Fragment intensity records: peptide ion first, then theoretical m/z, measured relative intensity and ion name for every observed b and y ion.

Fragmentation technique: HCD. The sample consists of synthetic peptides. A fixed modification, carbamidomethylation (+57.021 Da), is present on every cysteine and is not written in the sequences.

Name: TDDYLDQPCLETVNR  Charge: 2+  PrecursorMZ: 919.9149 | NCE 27
175.119:0.02 [y1]|217.082:0.03 [b2]|289.162:0.07 [y2]|332.109:0.21 [b3]|
388.230:0.03 [y3]|489.278:0.11 [y4]|494.748:0.02 [y8^2]|495.172:0.15 [b4]|
608.256:0.11 [b5]|618.321:0.08 [y5]|723.283:0.10 [b6]|731.405:0.04 [y6]|
754.364:0.01 [y12^2]|851.342:0.10 [b7]|891.435:0.04 [y7]|988.488:1.00 [y8]|
1116.547:0.20 [y9]|1231.574:0.35 [y10]|1344.658:0.13 [y11]|1507.721:0.01 [y12]

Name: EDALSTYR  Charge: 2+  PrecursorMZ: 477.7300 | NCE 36
175.119:0.19 [y1]|245.077:0.17 [b2]|316.114:0.06 [b3]|338.182:0.09 [y2]|
439.230:0.19 [y3]|526.262:1.00 [y4]|639.346:0.27 [y5]|710.383:0.21 [y6]|
825.410:0.06 [y7]

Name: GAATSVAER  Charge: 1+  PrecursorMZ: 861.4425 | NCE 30
175.119:1.00 [y1]|200.103:0.05 [b3]|301.151:0.08 [b4]|304.162:0.07 [y2]|
375.199:0.07 [y3]|388.183:0.12 [b5]|474.267:0.08 [y4]|487.251:0.14 [b6]|
558.288:0.13 [b7]|662.347:0.06 [y6]|733.384:0.08 [y7]

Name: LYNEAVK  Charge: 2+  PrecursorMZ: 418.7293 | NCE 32
147.113:0.23 [y1]|246.181:0.28 [y2]|277.155:0.09 [b2]|317.218:0.30 [y3]|
391.198:0.01 [b3]|446.261:0.17 [y4]|520.240:0.01 [b4]|560.304:0.97 [y5]|
723.367:1.00 [y6]